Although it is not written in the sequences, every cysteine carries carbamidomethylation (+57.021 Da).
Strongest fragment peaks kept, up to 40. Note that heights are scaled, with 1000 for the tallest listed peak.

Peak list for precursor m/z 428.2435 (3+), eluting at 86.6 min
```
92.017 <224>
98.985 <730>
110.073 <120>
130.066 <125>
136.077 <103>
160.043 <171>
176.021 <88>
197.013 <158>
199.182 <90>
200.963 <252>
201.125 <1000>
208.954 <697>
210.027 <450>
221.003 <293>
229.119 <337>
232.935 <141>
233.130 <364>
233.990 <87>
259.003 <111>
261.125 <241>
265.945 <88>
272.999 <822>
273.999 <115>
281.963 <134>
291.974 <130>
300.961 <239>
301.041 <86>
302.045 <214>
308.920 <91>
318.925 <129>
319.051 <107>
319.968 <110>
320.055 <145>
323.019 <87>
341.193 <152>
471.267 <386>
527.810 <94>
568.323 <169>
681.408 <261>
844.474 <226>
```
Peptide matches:
1) DIIPYIVQHGK, probability 99%
Modified residues: none
Formula: C60H95N15O16
Monoisotopic mass: 1281.7081 Da
Error: +0.4 ppm
Explained intensity: 30%
Cleavages seen: 6 of 10
Ions assigned: 341.193 [y3]; 568.323 [y5]; 681.408 [y6]; 844.474 [y7]; 471.267 [y8++]; 527.810 [y9++]; 229.119 [b2]; 201.125 [a2]; 110.073 [imm(H)]; 136.077 [imm(Y)]

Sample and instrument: Protein cleavage by trypsin. Which instrument? Q Exactive.